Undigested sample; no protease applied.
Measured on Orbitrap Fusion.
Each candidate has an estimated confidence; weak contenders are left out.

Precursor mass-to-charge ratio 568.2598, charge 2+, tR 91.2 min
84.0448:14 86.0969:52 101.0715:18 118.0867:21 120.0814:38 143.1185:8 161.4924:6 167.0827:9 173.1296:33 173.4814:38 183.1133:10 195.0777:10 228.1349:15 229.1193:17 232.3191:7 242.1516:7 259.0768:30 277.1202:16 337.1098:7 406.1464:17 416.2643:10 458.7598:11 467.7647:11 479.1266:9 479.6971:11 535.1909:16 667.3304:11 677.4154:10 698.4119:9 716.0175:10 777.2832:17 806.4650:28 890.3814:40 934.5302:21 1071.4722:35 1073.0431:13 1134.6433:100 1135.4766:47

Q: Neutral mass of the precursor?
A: Multiplying (m/z − 1.00728) by 2 gives a neutral mass of 1134.505 Da.

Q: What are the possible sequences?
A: (pyro)-QM(ox)FEQNLQV, 0.99

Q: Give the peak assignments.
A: a1 84.0448 | immonium L/I 86.0969 | immonium Q 101.0715 | y1 118.0867 | immonium F 120.0814 | b2-CH4SO 195.0777 | y2-H2O 228.1349 | y2-NH3 229.1193 | b2 259.0768 | b3 406.1464 | b4 535.1909 | b6 777.2832 | b7 890.3814

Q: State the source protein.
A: Exocyst complex component 3 (EXOC3, O60645), residues 430 to 438.

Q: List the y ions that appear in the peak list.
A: y1.